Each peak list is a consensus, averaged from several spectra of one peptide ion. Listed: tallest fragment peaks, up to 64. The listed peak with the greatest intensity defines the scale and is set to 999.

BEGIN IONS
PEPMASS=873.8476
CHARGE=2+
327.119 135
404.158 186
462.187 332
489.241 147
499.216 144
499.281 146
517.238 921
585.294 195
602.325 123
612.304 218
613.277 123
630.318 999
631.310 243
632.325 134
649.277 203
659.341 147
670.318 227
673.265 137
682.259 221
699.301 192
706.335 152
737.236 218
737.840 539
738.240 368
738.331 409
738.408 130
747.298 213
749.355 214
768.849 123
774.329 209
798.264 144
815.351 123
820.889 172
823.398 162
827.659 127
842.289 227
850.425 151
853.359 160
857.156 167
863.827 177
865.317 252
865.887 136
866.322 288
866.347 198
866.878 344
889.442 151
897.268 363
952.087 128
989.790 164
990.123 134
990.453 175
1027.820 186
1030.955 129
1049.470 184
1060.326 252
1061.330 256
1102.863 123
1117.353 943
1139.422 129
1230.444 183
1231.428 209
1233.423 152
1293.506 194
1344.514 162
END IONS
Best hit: SMANLIGYC[+57.0215]C[+57.0215]DGDDR
Match probability: 99%
Chemical formula: C68H107N21O27S3 | Intensity explained: 42% | Order taken from the database: S1-N4, C10-D11, G12-R15
Peak annotations: 462.187 y4+ | 737.236 y6+ | 897.268 y7+ | 1060.326 y8+ | 1117.353 y9+ | 1230.444 y10+ | 404.158 b4+ | 517.238 b5+ | 630.318 b6+ | 499.216 b5-H2O+ | 612.304 b6-H2O+ | 670.318 b7-NH3+ | 489.241 a5+ | 602.325 a6+ | 865.317 precursor-NH3++ | 631.310 b6+ M+1 | 1061.330 y8+ M+1 | 1231.428 y10+ M+1

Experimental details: Sample origin: Zea mays. Fragmentation: CID.